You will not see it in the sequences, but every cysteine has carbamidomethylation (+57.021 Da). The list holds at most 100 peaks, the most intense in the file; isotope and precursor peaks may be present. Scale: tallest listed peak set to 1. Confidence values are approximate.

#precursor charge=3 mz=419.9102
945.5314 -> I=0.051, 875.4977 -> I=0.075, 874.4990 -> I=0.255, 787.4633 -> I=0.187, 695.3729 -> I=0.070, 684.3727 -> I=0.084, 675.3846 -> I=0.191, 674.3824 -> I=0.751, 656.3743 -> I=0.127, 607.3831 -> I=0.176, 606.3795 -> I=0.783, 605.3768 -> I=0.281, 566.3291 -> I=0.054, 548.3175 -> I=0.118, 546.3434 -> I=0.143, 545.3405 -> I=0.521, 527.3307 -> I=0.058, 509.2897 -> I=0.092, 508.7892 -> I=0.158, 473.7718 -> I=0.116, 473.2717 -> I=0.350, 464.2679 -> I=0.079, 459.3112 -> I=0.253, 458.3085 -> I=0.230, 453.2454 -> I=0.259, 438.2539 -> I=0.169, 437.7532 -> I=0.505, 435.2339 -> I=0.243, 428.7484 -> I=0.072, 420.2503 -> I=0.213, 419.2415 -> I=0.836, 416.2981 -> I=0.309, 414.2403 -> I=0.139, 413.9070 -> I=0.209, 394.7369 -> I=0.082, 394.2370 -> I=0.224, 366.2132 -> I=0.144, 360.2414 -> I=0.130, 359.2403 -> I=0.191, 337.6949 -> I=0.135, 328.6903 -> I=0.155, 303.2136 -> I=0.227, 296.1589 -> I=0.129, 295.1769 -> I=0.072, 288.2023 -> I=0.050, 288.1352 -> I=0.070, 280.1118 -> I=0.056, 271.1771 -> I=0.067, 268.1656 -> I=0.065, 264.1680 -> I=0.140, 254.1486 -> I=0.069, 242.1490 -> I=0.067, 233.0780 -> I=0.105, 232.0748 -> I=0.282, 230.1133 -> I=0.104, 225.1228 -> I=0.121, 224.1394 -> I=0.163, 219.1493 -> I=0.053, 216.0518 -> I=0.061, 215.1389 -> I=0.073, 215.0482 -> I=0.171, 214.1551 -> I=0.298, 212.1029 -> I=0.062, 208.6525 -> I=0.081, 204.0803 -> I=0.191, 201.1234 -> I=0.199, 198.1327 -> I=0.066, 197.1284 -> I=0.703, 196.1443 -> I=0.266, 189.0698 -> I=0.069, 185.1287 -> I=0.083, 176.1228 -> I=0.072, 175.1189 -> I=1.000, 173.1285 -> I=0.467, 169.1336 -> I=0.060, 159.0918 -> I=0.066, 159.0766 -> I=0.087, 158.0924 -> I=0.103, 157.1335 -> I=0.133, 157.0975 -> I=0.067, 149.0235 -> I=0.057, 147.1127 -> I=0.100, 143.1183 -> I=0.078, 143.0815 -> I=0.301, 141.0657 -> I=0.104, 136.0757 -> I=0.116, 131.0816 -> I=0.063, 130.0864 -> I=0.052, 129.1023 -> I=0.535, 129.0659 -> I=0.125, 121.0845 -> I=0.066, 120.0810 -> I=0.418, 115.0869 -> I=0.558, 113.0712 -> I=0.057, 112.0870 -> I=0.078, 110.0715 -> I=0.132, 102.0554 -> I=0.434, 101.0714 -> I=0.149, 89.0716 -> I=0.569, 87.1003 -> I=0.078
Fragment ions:
y_1+: 175.1189
y_2+: 303.2136
y_3+: 416.2981
y_3++: 208.6525
y_4+: 545.3405
y_5+: 674.3824
y_5++: 337.6949
y_6+: 787.4633
y_6++: 394.2370
y_7+: 874.4990
y_7++: 437.7532
y_8+: 945.5314
y_8++: 473.2717
y_9++: 508.7892
b_2+: 242.1490
y_1-NH3+: 158.0924
y_4-H2O+: 527.3307
y_4-H2O++: 264.1680
y_5-H2O+: 656.3743
y_5-H2O++: 328.6903
y_7-H2O++: 428.7484
y_8-H2O++: 464.2679
b_2-H2O+: 224.1394
b_2-NH3+: 225.1228
b_3-H2O+: 295.1769
b_3-NH3+: 296.1589
b_4-H2O+: 366.2132
b_5-H2O+: 453.2454
b_6-H2O+: 566.3291
b_7-H2O+: 695.3729
a_1+: 101.0714
a_2+: 214.1551
prec-H2O+++: 413.9070
AA-CO internal: 115.0869
AS-CO internal: 131.0816
AS-H2O internal: 141.0657
AA internal: 143.0815
LA-CO internal: 157.1335
AS internal: 159.0766
SL-CO internal: 173.1285
LA internal: 185.1287
SL internal: 201.1234
AAS-H2O internal: 212.1029
AAS internal: 230.1133
imm(E): 102.0554
imm(R-NH3): 112.0870
y_1+ isotope: 176.1228
y_6++ isotope: 394.7369
prec-H2O+++ isotope: 414.2403
y_7++ isotope: 438.2539
y_8++ isotope: 473.7718
y_9++ isotope: 509.2897
y_4+ isotope: 546.3434
y_5+ isotope: 675.3846
y_7+ isotope: 875.4977
Match: QLAASLEEIKR
Conf.: high
Molecular formula: C54H96N16O18 | Calculated mass: 1256.7089 Da | Mass error: -0.1 ppm | Explained intensity: 56% | Backbone bonds with an ion: 9 of 10 | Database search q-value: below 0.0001 | Precursor neutral mass: 1256.709 Da

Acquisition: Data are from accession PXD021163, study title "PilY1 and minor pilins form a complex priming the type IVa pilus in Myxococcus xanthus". The sample was obtained from Myxococcus xanthus DK 1622. The sample: strain: DK1622 derivative. Digestion protease: trypsin. The peptides were measured on Q Exactive.